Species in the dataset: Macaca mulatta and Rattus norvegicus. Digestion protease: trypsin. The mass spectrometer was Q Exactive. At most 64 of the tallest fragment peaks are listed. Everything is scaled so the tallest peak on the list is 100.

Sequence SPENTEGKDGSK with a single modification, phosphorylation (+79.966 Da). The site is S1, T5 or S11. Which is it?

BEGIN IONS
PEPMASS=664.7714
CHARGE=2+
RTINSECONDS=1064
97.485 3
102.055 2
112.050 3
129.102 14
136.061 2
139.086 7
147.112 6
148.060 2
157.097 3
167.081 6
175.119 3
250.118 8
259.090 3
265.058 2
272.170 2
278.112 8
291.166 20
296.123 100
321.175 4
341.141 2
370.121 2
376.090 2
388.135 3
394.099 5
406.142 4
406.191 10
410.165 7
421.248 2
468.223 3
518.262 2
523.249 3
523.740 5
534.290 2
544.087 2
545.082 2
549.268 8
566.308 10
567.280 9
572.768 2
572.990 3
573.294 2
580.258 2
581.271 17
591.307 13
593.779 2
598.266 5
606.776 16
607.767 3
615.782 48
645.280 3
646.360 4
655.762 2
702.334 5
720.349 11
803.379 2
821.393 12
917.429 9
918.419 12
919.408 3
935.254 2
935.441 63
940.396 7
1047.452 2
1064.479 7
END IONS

The modification must be on S1, not on T5, to fit y11++ at 581.271, y8+ at 821.393 and y9+ at 935.441. A modification at S1 accounts for y3+ at 291.166, y11++ at 581.271 and y9+ at 935.441, whereas one at S11 does not. S1 bears the modification, and the peptide is S(ph)PENTEGKDGSK.

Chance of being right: 0.99
Ion assignments:
| m/z | ion |
|---|---|
| 102.055 | immonium E |
| 129.102 | y1-H2O+ |
| 147.112 | y1+ |
| 167.081 | b2-H3PO4+ |
| 265.058 | b2+ |
| 291.166 | y3+ |
| 296.123 | b3-H3PO4+ |
| 341.141 | internal PEN |
| 376.090 | b3-H2O+ |
| 394.099 | b3+ |
| 406.191 | y4+ |
| 410.165 | b4-H3PO4+ |
| 468.223 | y9++ |
| 523.740 | y10-H2O++ |
| 534.290 | y5+ |
| 573.294 | y6-H2O+ |
| 581.271 | y11++ |
| 591.307 | y6+ |
| 615.782 | precursor-H3PO4++ |
| 655.762 | precursor-H2O++ |
| 702.334 | y7-H2O+ |
| 720.349 | y7+ |
| 803.379 | y8-H2O+ |
| 821.393 | y8+ |
| 917.429 | y9-H2O+ |
| 918.419 | y9-NH3+ |
| 935.441 | y9+ |
| 940.396 | b9-H3PO4+ |
| 1047.452 | y10-NH3+ |
| 1064.479 | y10+ |